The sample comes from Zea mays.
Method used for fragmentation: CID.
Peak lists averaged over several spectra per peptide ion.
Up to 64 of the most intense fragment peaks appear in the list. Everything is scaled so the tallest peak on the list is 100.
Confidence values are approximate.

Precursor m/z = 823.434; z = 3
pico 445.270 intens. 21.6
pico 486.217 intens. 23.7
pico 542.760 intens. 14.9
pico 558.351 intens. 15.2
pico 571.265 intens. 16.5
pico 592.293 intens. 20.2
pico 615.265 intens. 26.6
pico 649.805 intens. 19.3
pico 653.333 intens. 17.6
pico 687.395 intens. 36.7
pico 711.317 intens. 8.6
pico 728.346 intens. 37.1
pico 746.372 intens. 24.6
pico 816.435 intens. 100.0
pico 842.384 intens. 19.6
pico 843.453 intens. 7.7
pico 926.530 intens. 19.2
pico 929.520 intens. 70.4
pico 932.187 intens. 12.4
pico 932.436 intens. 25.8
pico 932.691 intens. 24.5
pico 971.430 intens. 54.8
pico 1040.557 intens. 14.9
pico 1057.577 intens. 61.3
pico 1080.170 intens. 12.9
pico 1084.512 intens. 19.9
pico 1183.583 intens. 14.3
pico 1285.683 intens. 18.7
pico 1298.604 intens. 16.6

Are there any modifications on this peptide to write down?
Negative.

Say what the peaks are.
445.270 is y5, 558.351 is y6, 687.395 is y7, 816.435 is y8, 929.520 is y9, 1057.577 is y10, 1285.683 is y12, 615.265 is b5, 728.346 is b6, 842.384 is b7, 971.430 is b8, 1084.512 is b9, 1183.583 is b10, 1298.604 is b11, 1040.557 is y10-NH3, 711.317 is b6-NH3

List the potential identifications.
TQEQQLNELVDIQIEEIAGVAK, probability 99%

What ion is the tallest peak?
m/z 816.435 is y8: the last 8 residues (EEIAGVAK), charge 1+.